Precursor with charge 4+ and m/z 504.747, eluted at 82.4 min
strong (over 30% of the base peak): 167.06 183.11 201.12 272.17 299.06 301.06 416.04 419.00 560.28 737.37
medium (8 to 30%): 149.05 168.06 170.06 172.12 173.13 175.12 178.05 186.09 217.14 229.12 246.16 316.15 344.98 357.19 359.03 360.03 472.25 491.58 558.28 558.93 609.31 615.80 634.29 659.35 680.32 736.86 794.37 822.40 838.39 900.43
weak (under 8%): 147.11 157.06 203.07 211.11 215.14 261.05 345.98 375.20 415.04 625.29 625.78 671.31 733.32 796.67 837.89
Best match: EVLSDLEDSKYQHAEPR
Reliability: 0.99
Modifications: none | Elemental formula: C86H134N24O32 | Theoretical neutral mass: 2014.9596 Da | Intensity explained: 38% | Cleavages seen: 13 of 16 | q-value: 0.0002 | Source protein: AMP deaminase (ampd-1, A0A2C9C377) | Neutral mass: 2014.959 Da
Fragment ions:
y1 175.12
a2 201.12
b2-18 211.11
b2 229.12
y2 272.17
internal LSD 316.15
y4 472.25
y12(3+) 491.58
y9(2+) 558.28
y14(3+) 558.93
y5 609.31
y10(2+) 615.80
y11-18(2+) 671.31
y11(2+) 680.32
y12(2+) 736.86
y6 737.37
y13(2+) 794.37
y14(2+) 837.89
y14(2+) isotope 838.39
y7 900.43

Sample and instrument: The sample comes from Caenorhabditis elegans. Sample conditions: material: whole animals, neuronal proteins labelled by TurboID; genotype: pkc-1(nj3) loss of function; pan-neuronal TurboID; time: young adult; extract: streptavidin-enriched proteins, total peptides. For digestion, trypsin was used. MS instrument: Q Exactive HF | fragmentation: HCD.